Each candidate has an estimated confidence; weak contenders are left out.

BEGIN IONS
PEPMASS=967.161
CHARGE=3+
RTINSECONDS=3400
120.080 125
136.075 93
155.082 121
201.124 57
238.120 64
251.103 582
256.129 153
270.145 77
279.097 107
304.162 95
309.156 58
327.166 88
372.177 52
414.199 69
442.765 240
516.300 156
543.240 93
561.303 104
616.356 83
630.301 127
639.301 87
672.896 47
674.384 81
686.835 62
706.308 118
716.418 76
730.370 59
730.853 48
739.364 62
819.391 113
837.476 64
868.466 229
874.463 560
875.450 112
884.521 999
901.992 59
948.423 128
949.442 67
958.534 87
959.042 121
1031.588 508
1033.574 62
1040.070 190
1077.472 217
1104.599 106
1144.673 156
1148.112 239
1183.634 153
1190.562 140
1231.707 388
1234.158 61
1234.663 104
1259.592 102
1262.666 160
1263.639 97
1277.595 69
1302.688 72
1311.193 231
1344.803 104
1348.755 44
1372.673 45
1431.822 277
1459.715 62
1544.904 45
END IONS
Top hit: DYPGTASEYLEEISISLFPLLKEER
Conf.: 99%
Intensity explained: 77% | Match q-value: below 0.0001 | From protein: Imidazolonepropionase (Celly_0854, F0RCZ9) | Residues: 198-222 | Precursor neutral mass: 2898.461 Da | Order not shown by the fragments: D1-Y2, G4-T5, P19-L20, E24-R25
Peak identities:
120.080: imm F
136.075: imm Y
155.082: int. PG
201.124: int. IS
238.120: int. PGT-H2O
251.103: a2
256.129: int. PGT
279.097: b2
304.162: y2
327.166: int. PGTA
372.177: int. LEE
414.199: int. PGTAS
442.765: y7^2
516.300: y8^2
543.240: int. PGTASE
561.303: y4
616.356: y10^2
672.896: y11^2
674.384: y5
716.418: y12^2
837.476: y14^2
874.463: y23^3
884.521: y7
901.992: y15^2
958.534: y16^2
959.042: y16^2+i
1031.588: y8
1040.070: y17^2
1104.599: y18^2
1144.673: y9
1148.112: y19^2
1183.634: y20^2
1231.707: y10
1234.158: b22^2
1234.663: b22^2+i
1262.666: y22^2
1302.688: y23-NH3^2
1311.193: y23^2
1344.803: y11
1431.822: y12
1544.904: y13

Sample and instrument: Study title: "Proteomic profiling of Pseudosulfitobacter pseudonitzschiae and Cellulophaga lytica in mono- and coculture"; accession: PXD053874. Species in the dataset: Cellulophaga lytica and Pseudosulfitobacter pseudonitzschiae. Recorded for this sample: material: cells from agar colonies; medium: RMAR agar (1.2% agar). The enzyme used for digestion was trypsin. The peptide ions were fragmented by HCD; the mass spectrometer was Orbitrap Exploris 480.